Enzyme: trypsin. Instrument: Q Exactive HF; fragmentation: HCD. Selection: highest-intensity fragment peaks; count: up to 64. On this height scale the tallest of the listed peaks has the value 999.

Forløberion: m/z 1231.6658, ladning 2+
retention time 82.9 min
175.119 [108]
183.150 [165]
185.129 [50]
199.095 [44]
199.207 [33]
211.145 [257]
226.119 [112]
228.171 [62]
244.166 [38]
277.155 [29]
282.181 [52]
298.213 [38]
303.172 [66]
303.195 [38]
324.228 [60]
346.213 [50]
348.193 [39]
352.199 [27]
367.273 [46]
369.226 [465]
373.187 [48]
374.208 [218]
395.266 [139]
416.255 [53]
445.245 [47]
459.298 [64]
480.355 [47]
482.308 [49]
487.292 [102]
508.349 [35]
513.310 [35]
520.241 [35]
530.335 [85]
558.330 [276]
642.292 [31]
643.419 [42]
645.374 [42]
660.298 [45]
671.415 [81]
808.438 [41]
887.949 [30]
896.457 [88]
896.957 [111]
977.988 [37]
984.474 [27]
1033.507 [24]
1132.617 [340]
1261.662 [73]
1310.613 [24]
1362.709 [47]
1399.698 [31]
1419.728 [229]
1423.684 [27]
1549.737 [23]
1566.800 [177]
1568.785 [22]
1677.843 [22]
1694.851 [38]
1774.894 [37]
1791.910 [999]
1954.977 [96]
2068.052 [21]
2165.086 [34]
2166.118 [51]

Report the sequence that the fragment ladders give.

Given a precursor m/z of 1231.6658 and a charge of 2+, the neutral mass equals 2461.317 Da.

y ions: C-terminus first, starting mass water plus a proton (19.018):
y1 175.119: +156.101 = R
y3 369.226: +194.107 = perhaps P + P
y4 482.308: +113.082 = L/I
y5 645.374: +163.066 = Y
y6 808.438: +163.064 = Y
y? 1132.617: +324.179 = an unread stretch
y? 1261.662: +129.045 = E
y? 1362.709: +101.047 = T
y? 1419.728: +57.019 = G
y? 1566.800: +147.072 = F
y? 1694.851: +128.051 = Q
y? 1791.910: +97.059 = P
y? 1954.977: +163.067 = Y
y? 2068.052: +113.075 = L/I
MH+ - last y ion: 394.27 = an unread stretch

The b series goes from the N-terminus, and its starting value is a proton (1.007):
b2 185.129: +184.122 = maybe A + L/I; order not shown
b3 298.213: +113.084 = L/I
b4 395.266: +97.053 = P
b5 508.349: +113.083 = L/I
b6 671.415: +163.066 = Y

The steps fix {184.122}LPLYPQFGTE{324.179}YYL{194.107}R, where a mass stands for residues that they leave open. L stands for leucine or isoleucine, which have the same mass.

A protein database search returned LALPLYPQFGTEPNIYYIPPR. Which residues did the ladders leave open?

LA accounts for the 184.122 gap (calc. 184.121).
PNI accounts for the 324.179 gap (calc. 324.180).
PP accounts for the 194.107 gap (calc. 194.106).
Total: 2461.305 Da calculated, 2461.317 Da from the precursor.

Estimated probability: 99%
Fragment assignments: y15 at 1791.910; y3 at 369.226; y9 at 1132.617; LP internal at 211.145; y12 at 1419.728; PLY internal at 374.208; y13 at 1566.800; LP-CO internal at 183.150; b4 at 395.266; PQ internal at 226.119; y15(2+) M+1 at 896.957; y1 at 175.119; LPLY internal at 487.292; y16 at 1954.977; y15(2+) at 896.457; b6 at 671.415; y10 at 1261.662; LPL internal at 324.228; ALP internal at 282.181; b2 at 185.129; y4 at 482.308; PQF internal at 373.187; a5 at 480.355; y11 at 1362.709; a4 at 367.273; PQFGTE internal at 660.298; a6 at 643.419; y5 at 645.374; y6 at 808.438; b3 at 298.213; y14 at 1694.851; y16(2+) at 977.988; y15-NH3 at 1774.894; b5 at 508.349; y15-NH3(2+) at 887.949; LY internal at 277.155; y3-NH3 at 352.199; y14-NH3 at 1677.843; y17 at 2068.052